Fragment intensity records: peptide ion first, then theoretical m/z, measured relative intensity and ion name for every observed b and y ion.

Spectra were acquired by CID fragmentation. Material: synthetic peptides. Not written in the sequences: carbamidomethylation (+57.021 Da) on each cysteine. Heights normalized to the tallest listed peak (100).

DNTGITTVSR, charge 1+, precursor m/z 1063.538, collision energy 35
331.125:0.1 b3
361.219:0.3 y3
388.146:0.2 b4
462.267:0.8 y4
501.230:0.6 b5
563.315:0.6 y5
602.278:0.3 b6
676.399:0.5 y6
703.326:0.3 b7
733.420:1.8 y7
802.394:0.4 b8
834.468:2.1 y8
889.426:0.2 b9
948.511:100.0 y9

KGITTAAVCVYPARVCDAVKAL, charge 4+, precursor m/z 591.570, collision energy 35
203.139:0.4 y2
251.155:0.6 b5++
251.173:0.6 y5++
286.674:0.4 b6++
299.208:0.9 b3
308.687:0.1 y6++
322.192:1.5 b7++
331.234:2.3 y3
368.206:0.4 y10+++
371.727:8.6 b8++
400.255:0.1 b4
400.557:13.7 y11+++
430.302:1.1 y4
438.236:2.5 y8++
451.742:22.0 b9++
454.911:29.4 y12+++
501.276:35.7 b10++
501.303:35.7 b5
501.340:35.7 y5
516.287:3.8 y9++
529.961:3.5 b15+++
541.278:30.4 y14+++
572.340:4.7 b6
574.301:30.7 y15+++
582.808:37.8 b11++
583.304:10.7 b16+++
597.980:0.5 y16+++
600.332:48.9 y11++
616.366:2.4 y6
621.647:0.9 b17+++
621.659:0.9 y17+++
631.334:0.7 b12++
643.377:16.9 b7
645.326:4.7 b18+++
655.341:1.2 y18+++
678.348:2.5 b19+++
681.864:100.0 y12++
689.024:1.3 y19+++
726.719:0.7 y20+++
731.398:61.6 y13++
742.446:18.5 b8
744.726:10.8 b21+++
745.726:16.5 y21+++
776.397:0.7 y7
794.437:2.1 b15++
811.413:43.1 y14++
860.947:1.4 y15++
874.453:0.7 b16++
875.466:0.8 y8
896.466:0.5 y16++
902.476:8.1 b9
967.485:0.3 b18++
982.508:0.4 y18++
1001.545:15.7 b10
1102.604:0.4 y10
1164.608:1.6 b11
1199.656:0.1 y11

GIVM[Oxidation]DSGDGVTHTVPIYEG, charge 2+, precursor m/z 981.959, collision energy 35
368.145:5.9 y3
417.217:0.4 b4
481.229:0.5 y4
532.244:0.8 b5
578.282:52.9 y5
593.264:0.1 b12++
619.276:0.7 b6
643.788:0.9 b13++
644.314:0.2 y12++
676.297:0.4 b7
677.350:1.5 y6
693.322:1.8 b14++
716.341:0.3 y14++
741.848:2.2 b15++
778.398:0.6 y7
791.324:4.3 b8
798.390:9.3 b16++
848.345:1.1 b9
879.922:21.8 b17++
896.907:3.8 y17++
915.457:3.0 y8
944.443:31.0 b18++
947.414:3.7 b10
953.449:1.8 y18++
1016.505:5.5 y9
1048.462:1.5 b11
1115.573:0.7 y10
1172.595:4.2 y11
1185.521:1.6 b12
1286.568:2.7 b13
1287.622:1.9 y12
1344.643:2.8 y13
1385.637:100.0 b14
1431.675:2.4 y14
1482.689:0.4 b15
1546.702:1.8 y15
1595.773:13.5 b16
1693.737:0.8 y16
1758.837:0.3 b17
1792.806:0.1 y17
1887.879:0.1 b18

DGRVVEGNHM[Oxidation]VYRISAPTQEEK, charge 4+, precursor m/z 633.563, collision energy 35
264.150:0.4 b5++
267.132:0.4 y4++
276.155:14.1 y2
317.656:0.9 y5++
322.158:0.2 b9+++
329.157:2.9 b3
357.182:1.2 b7++
366.182:5.9 y6++
371.170:1.1 b10+++
386.875:6.1 y10+++
404.193:0.4 b11+++
405.198:2.8 y3
428.225:1.8 b4
441.230:1.5 y11+++
458.547:2.1 b12+++
474.253:12.2 y12+++
482.733:20.3 b9++
501.759:2.2 y9++
510.581:10.2 b13+++
523.264:2.8 y13+++
527.294:5.9 b5
533.257:7.7 y4
556.251:22.8 b10++
568.951:41.7 y14+++
577.286:13.5 b15+++
579.809:13.9 y10++
600.965:44.3 b16+++
605.785:18.8 b11++
606.965:10.1 y15+++
625.972:18.7 y16+++
656.336:34.7 b6
661.341:18.3 y11++
666.999:10.6 b18+++
668.986:5.2 y17+++
687.317:3.9 b12++
702.009:9.3 y18+++
709.685:11.7 b19+++
710.875:49.3 y12++
713.358:9.3 b7
731.357:45.3 y6
752.699:100.0 b20+++
765.368:3.3 b13++
784.393:47.6 y13++
787.066:2.5 y20+++
795.713:17.7 b21+++
802.394:11.2 y7
821.910:5.0 b14++
827.401:31.7 b8
852.922:10.0 y14++
865.426:7.6 b15++
889.426:5.1 y8
900.944:15.9 b16++
938.455:1.7 y16++
964.460:1.7 b9
999.994:5.6 b18++
1002.510:3.9 y9
1002.976:3.9 y17++
1064.024:4.5 b19++
1111.495:0.1 b10
1128.545:1.2 b20++
1158.611:0.1 y10
1210.563:0.2 b11
1373.627:0.2 b12

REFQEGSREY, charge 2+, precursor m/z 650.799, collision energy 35
182.081:0.6 y1
286.151:9.8 b2
311.124:1.2 y2
345.664:0.5 b5++
374.175:2.0 b6++
417.691:1.7 b7++
433.219:8.1 b3
467.225:3.7 y3
495.741:52.8 b8++
508.228:0.8 y8++
554.257:6.4 y4
560.263:100.0 b9++
561.278:35.4 b4
572.749:0.3 y9++
611.278:77.5 y5
690.321:68.2 b5
740.321:7.3 y6
747.342:13.6 b6
834.374:18.0 b7
868.380:7.2 y7
1015.448:26.0 y8
1144.491:17.1 y9

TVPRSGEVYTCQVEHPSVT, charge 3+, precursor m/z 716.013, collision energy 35
201.123:0.4 b2
219.134:0.6 y2
298.176:1.2 b3
306.166:0.7 y3
335.164:0.8 y6++
364.190:0.7 b7++
403.219:21.5 y4
448.727:1.1 y8++
454.277:0.7 b4
495.256:3.2 b9++
528.743:4.4 y9++
540.278:15.2 y5
541.309:3.9 b5
545.780:4.4 b10++
579.266:7.9 y10++
598.331:6.5 b6
625.795:3.6 b11++
660.798:16.4 y11++
669.320:17.2 y6
689.825:22.1 b12++
727.373:3.3 b7
739.359:18.5 b13++
768.389:11.0 y7
803.880:40.8 b14++
826.442:7.3 b8
846.880:2.6 y15++
872.410:100.0 b15++
896.447:4.9 y8
924.931:1.8 y16++
964.452:41.8 b17++
973.457:38.8 y17++
989.505:7.1 b9
1013.986:97.7 b18++
1022.991:1.7 y18++
1056.478:3.8 y9
1090.553:3.0 b10
1157.526:4.3 y10
1250.583:0.9 b11
1320.589:0.7 y11

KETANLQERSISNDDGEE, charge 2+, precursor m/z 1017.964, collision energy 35
334.124:0.6 y3
359.193:0.9 b3
430.230:2.1 b4
449.151:1.3 y4
535.783:0.5 b9++
544.273:1.9 b5
561.239:0.7 y10++
564.178:2.5 y5
579.299:1.6 b10++
625.760:0.2 y11++
635.841:3.9 b11++
657.357:4.9 b6
678.221:5.8 y6
679.357:2.6 b12++
689.789:0.7 y12++
736.379:8.3 b13++
746.332:1.1 y13++
765.253:11.3 y7
785.415:16.2 b7
793.892:47.1 b14++
803.353:2.0 y14++
838.872:0.7 y15++
851.406:100.0 b15++
878.337:2.7 y8
879.916:8.2 b16++
889.395:4.0 y16++
914.458:10.5 b8
944.438:55.8 b17++
953.917:27.9 y17++
965.369:4.2 y9
1070.559:10.0 b9
1121.471:19.2 y10
1157.591:6.1 b10
1250.513:15.1 y11
1270.675:35.0 b11
1357.707:6.2 b12
1378.572:11.2 y12
1471.750:3.8 b13
1491.656:9.3 y13
1586.777:2.9 b14
1605.699:7.8 y14
1676.736:3.7 y15
1701.804:0.6 b15
1758.825:0.2 b16
1777.783:8.5 y16
1887.868:0.1 b17
1906.826:2.6 y17

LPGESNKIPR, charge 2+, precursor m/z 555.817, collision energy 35
175.119:1.1 y1
211.144:1.0 b2
268.166:0.5 b3
272.172:8.9 y2
314.200:0.2 y5++
357.716:1.3 y6++
385.256:5.3 y3
397.208:2.6 b4
420.235:0.1 b8++
422.238:1.5 y7++
450.749:14.1 y8++
484.240:0.7 b5
499.275:100.0 y9++
513.351:2.5 y4
598.283:0.9 b6
627.394:2.4 y5
714.426:8.4 y6
726.378:4.3 b7
839.462:5.3 b8
843.468:2.7 y7
900.490:12.4 y8
936.515:0.6 b9
997.543:1.9 y9

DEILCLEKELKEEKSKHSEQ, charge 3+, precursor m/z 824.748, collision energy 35
245.077:8.2 b2
276.119:3.4 y2
358.161:44.2 b3
358.172:44.2 y6++
363.151:3.4 y3
422.220:4.5 y7++
471.245:7.5 b4
500.210:29.5 y4
501.252:10.6 b8++
551.262:11.6 y9++
615.310:16.1 y10++
622.316:5.1 b10++
628.305:13.0 y5
631.276:10.4 b5
671.852:18.1 y11++
686.363:22.3 b11++
715.337:33.1 y6
736.373:14.2 y12++
744.360:41.2 b6
750.884:76.7 b12++
800.420:40.9 y13++
815.406:100.0 b13++
843.432:16.5 y7
864.942:9.2 y14++
873.402:7.5 b7
879.453:34.6 b14++
921.484:36.0 y15++
972.474:20.0 y8
987.017:60.6 b16++
1001.497:88.4 b8
1001.499:88.4 y16++
1055.546:20.4 b17++
1058.041:86.4 y17++
1099.062:25.1 b18++
1101.517:22.3 y9
1114.583:39.2 y18++
1130.540:20.9 b9
1163.583:79.3 b19++
1229.612:6.1 y10
1243.624:16.2 b10
1342.696:6.6 y11
1371.719:9.9 b11
1471.739:0.7 y12
1500.761:2.2 b12
1599.834:0.2 y13
1629.804:1.0 b13

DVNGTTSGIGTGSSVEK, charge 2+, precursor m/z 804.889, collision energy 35
276.155:2.9 y2
329.146:2.3 b3
375.224:2.8 y3
386.167:2.5 b4
439.235:0.3 y9++
462.256:7.3 y4
487.215:4.6 b5
511.262:0.5 y11++
549.288:6.5 y5
588.262:4.2 b6
606.309:21.6 y6
612.309:0.8 y13++
675.294:5.7 b7
697.842:34.2 y15++
707.357:15.6 y7
732.316:5.1 b8
747.376:4.2 y16++
764.378:100.0 y8
845.400:23.5 b9
877.463:12.8 y9
902.421:4.7 b10
934.484:36.2 y10
1003.469:9.6 b11
1021.516:32.4 y11
1060.491:1.9 b12
1122.564:31.6 y12
1147.523:3.5 b13
1223.611:6.3 y13
1234.555:1.4 b14
1280.633:9.8 y14
1333.623:2.6 b15
1394.676:2.5 y15
1462.666:4.7 b16
1493.744:0.1 y16

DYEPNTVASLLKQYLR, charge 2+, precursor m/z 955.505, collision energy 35
279.098:0.4 b2
288.203:0.4 y2
408.140:0.7 b3
451.266:4.0 y3
505.193:1.3 b4
546.332:0.5 y9++
579.325:10.5 y4
595.866:0.6 y10++
619.236:0.4 b5
646.390:3.2 y11++
666.346:0.5 b12++
703.412:2.6 y12++
707.420:13.8 y5
720.284:1.5 b6
730.375:0.3 b13++
751.938:100.0 y13++
811.907:0.8 b14++
816.459:8.0 y14++
819.352:4.5 b7
820.504:17.8 y6
868.449:0.2 b15++
890.389:2.1 b8
897.991:50.2 y15++
933.588:8.9 y7
977.421:0.6 b9
1020.620:21.6 y8
1090.505:1.0 b10
1091.657:47.7 y9
1190.726:12.3 y10
1203.589:1.7 b11
1291.773:6.0 y11
1331.684:0.3 b12
1405.816:2.1 y12
1459.743:1.5 b13
1502.869:11.1 y13
1622.806:0.6 b14
1631.911:0.3 y14
1735.890:1.0 b15

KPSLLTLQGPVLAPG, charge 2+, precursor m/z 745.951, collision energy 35
226.155:0.7 b2
244.129:5.2 y3
313.187:1.1 b3
357.213:1.5 y4
377.247:0.3 b7++
426.271:2.4 b4
441.276:0.4 b8++
456.282:1.1 y5
518.313:0.7 b10++
539.355:10.3 b5
553.334:3.1 y6
610.356:11.9 y7
624.390:9.3 b12++
640.403:7.3 b6
659.908:74.4 b13++
708.435:11.4 b14++
738.414:1.2 y8
753.487:11.5 b7
851.499:2.8 y9
881.545:15.9 b8
938.567:3.4 b9
952.546:4.0 y10
1035.620:0.3 b10
1065.630:2.0 y11
1134.688:11.6 b11
1178.714:0.2 y12
1247.772:22.3 b12
1265.746:1.3 y13
1318.809:100.0 b13
1362.799:0.1 y14

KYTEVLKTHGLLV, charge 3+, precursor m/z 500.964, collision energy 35
146.586:0.1 b2++
197.110:0.2 b3++
231.170:18.4 y2
292.166:1.5 b2
311.166:1.6 b5++
320.195:0.1 y6++
344.254:0.7 y3
367.708:3.6 b6++
384.242:2.7 y7++
393.213:0.5 b3
401.276:3.9 y4
431.755:2.7 b7++
440.784:4.3 y8++
482.279:3.5 b8++
490.319:6.7 y9++
522.256:10.2 b4
538.335:3.6 y5
550.809:7.4 b9++
554.840:1.2 y10++
579.319:15.5 b10++
605.364:14.7 y11++
621.324:22.1 b5
635.861:100.0 b11++
639.382:3.4 y6
686.895:60.3 y12++
692.403:79.9 b12++
734.408:8.9 b6
767.477:4.2 y7
862.503:1.7 b7
880.561:2.0 y8
979.630:3.0 y9
1100.610:0.1 b9
1108.672:0.2 y10

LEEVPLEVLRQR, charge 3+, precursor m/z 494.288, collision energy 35
152.092:0.5 y2++
175.119:0.1 y1
230.143:0.1 y3++
243.134:11.1 b2
286.685:0.1 y4++
303.178:0.1 y2
336.219:0.6 y5++
372.177:2.9 b3
400.741:0.2 y6++
457.283:0.4 y7++
459.279:0.1 y3
471.245:2.8 b4
505.809:23.0 y8++
555.343:7.8 y9++
568.298:0.1 b5
572.363:0.1 y4
589.843:0.1 b10++
619.864:100.0 y10++
653.872:0.1 b11++
671.431:0.1 y5
681.382:0.1 b6
684.386:8.4 y11++
800.474:0.1 y6
810.424:0.1 b7
909.493:0.1 b8
1178.678:0.1 b10